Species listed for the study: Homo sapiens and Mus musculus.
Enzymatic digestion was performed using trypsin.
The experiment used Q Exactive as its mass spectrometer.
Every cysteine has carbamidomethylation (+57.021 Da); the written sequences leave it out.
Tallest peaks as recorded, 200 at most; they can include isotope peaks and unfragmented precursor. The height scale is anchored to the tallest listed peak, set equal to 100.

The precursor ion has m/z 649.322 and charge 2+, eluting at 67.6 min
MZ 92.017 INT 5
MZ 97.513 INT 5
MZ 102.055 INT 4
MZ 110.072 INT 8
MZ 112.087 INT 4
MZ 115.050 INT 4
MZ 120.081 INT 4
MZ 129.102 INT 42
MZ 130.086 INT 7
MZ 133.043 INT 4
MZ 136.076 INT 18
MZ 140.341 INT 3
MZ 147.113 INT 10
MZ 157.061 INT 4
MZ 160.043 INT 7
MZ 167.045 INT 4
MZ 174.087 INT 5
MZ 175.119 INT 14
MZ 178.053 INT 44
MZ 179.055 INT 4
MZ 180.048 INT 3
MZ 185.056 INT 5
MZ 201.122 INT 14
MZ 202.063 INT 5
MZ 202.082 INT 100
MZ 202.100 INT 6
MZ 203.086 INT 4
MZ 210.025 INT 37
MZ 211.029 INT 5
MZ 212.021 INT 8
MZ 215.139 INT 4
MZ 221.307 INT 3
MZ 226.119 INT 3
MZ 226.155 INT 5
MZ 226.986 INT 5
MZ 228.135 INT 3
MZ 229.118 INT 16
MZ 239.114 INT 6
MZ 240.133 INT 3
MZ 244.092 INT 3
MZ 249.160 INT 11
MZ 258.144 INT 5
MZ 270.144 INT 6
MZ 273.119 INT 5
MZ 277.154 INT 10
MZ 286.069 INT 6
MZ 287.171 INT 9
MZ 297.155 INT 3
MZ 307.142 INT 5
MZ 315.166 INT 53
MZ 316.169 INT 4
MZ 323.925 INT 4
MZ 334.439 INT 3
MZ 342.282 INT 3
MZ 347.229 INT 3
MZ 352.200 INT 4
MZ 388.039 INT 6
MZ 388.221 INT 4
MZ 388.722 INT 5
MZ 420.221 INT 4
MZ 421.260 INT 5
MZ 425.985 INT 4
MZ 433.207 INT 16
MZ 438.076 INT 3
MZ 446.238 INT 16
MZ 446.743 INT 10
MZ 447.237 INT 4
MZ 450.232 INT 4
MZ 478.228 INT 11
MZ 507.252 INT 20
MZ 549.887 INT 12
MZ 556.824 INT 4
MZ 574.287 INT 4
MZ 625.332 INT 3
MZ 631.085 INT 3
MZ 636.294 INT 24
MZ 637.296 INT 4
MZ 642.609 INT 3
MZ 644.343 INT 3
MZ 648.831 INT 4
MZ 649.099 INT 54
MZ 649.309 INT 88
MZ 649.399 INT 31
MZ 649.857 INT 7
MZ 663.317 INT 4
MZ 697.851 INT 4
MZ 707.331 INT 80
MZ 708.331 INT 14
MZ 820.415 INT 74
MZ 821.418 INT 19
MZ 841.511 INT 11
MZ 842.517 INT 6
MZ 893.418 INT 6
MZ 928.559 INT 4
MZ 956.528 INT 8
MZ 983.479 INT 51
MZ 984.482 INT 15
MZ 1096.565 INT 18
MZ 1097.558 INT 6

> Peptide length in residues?
Residues: 12.

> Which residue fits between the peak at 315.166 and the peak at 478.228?
The residue mass of tyrosine (Y) is 163.063, which matches the gap of 163.062.

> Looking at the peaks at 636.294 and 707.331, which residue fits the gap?
Gap: 71.037 | Match: alanine (A) | Residue mass: 71.037

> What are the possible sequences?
{"SNLYIAESTSGR": "very high, 99%"}

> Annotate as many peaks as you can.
{"102.055": "immonium E", "112.087": "immonium R-NH3", "136.076": "immonium Y", "174.087": "a2", "175.119": "y1", "185.056": "b2-NH3", "202.082": "b2", "203.086": "b2 isotope", "228.135": "internal NL", "249.160": "internal LY-CO", "277.154": "internal LY", "287.171": "a3", "297.155": "b3-H2O", "315.166": "b3", "316.169": "b3 isotope", "420.221": "y4", "450.232": "a4", "478.228": "b4", "507.252": "y5", "574.287": "b5-NH3", "636.294": "y6", "637.296": "y6 isotope", "644.343": "b6-H2O", "707.331": "y7", "708.331": "y7 isotope", "820.415": "y8", "821.418": "y8 isotope", "983.479": "y9", "984.482": "y9 isotope", "1096.565": "y10"}

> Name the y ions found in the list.
y1, y4, y5, y6, y7, y8, y9 and y10.

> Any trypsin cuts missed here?
No missed sites.

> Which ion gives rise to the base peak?
For m/z 202.082, the assignment is b2: the first 2 residues (SN), charge 1+.